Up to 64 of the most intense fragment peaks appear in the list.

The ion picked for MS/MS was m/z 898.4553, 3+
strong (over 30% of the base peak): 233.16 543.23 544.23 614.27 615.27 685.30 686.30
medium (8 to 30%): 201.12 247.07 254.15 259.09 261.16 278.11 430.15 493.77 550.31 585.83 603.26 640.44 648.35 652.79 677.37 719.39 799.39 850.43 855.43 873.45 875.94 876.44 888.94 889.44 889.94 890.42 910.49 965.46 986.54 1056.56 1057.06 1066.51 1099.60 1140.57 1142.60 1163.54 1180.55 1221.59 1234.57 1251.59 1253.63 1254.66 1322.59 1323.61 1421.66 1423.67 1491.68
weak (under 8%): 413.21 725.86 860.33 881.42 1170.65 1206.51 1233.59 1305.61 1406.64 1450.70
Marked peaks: 233.16: a2 | 261.16: b2 | 648.35: y6 | 719.39: y7 | 850.43: y8 | 855.43: b8-H2O | 873.45: b8 | 965.46: y9 | 986.54: b9 | 1066.51: y10 | 1099.60: b10 | 1163.54: y11-NH3 | 1170.65: b11 | 1180.55: y11 | 1233.59: y12-H2O | 1234.57: y12-NH3 | 1251.59: y12 | 1305.61: y13-NH3 | 1406.64: y14-NH3 | 1423.67: y14
Call: FISNPNSIILAVTAANTDMATSEALK at M+1 (very likely)
Theoretical neutral mass: 2691.3789 Da | Backbone bonds with an ion: 13 of 25 | Protein: Dynamin-1-like protein (DNM1L, O00429) | Protein positions: 173-198 | Organism: Homo sapiens | Order not shown by the fragments: F1-I2, S3-I8, T13-A14, T21-K26

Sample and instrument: The sample was sourced from Homo sapiens. The sample: material: colon mucosal biopsy (sigmoid colon); clinical group: healthy; treatment: snap frozen; time: 0 min before stabilization; method: label-free nanoLC-MS/MS, Q Exactive Plus, positive HCD. For digestion, trypsin was used. Fragmentation type: HCD.